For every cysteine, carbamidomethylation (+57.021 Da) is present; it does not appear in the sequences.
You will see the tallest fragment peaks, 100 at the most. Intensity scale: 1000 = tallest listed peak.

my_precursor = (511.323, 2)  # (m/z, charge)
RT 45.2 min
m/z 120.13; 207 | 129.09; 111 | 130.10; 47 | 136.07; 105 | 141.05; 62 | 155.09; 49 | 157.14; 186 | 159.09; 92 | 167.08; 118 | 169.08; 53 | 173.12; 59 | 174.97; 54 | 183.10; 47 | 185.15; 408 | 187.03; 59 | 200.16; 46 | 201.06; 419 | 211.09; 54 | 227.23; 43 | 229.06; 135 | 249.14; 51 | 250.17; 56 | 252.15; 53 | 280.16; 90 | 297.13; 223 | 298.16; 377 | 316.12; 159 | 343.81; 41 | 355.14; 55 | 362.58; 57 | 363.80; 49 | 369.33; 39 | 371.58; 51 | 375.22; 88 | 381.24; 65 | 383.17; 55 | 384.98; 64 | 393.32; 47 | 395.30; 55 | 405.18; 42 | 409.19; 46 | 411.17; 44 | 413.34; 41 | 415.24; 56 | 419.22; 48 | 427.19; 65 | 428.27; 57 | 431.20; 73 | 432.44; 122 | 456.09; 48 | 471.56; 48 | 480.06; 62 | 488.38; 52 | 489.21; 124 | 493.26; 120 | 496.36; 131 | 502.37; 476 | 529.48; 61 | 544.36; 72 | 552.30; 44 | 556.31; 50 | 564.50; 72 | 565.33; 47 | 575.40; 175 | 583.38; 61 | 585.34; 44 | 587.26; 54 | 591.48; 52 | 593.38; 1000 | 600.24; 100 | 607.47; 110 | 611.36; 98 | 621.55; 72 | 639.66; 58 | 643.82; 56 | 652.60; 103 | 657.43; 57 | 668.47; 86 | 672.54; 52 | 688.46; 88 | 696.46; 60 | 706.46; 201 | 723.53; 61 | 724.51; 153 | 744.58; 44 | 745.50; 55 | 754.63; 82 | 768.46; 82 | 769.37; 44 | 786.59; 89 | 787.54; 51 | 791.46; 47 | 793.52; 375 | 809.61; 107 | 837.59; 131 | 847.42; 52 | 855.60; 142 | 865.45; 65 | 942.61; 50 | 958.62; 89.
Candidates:
1. R(+10)TFPVLLR(+10) - 0.98
Monoisotopic mass: 1020.6347 Da
Intensity explained: 38%
Protein: DNA-dependent protein kinase catalytic subunit (PRKDC, P78527)
Location: 964-971
Precursor neutral mass: 1020.631 Da
Order taken from the database: P4-V5
Peak identities: y1 (185.15), y2 (298.16), y5 (607.47), y6 (754.63), y7 (855.60), b3 (415.24), b5 (611.36), b6 (724.51), b7 (837.59), y1-H2O (167.08), y2-H2O (280.16), y3-H2O (393.32), b2-H2O (250.17), b5-H2O (593.38), b6-H2O (706.46), a7 (809.61), prec-H2O 2+ (502.37), immonium F (120.13)

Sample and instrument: Sampled organism(s): Homo sapiens. Recorded for this sample: strain: HEK293 Flp-In T-REx; material: whole cell lysate; medium: SILAC DMEM high glucose with 10% dialyzed FBS; time: 72 h after siRNA transfection; silac mix: TRABD siRNA versus non-targeting siRNA. Enzyme: trypsin. MS/MS on Orbitrap Ascend, fragmentation by HCD. Expect fragment mass errors of up to 0.5 m/z.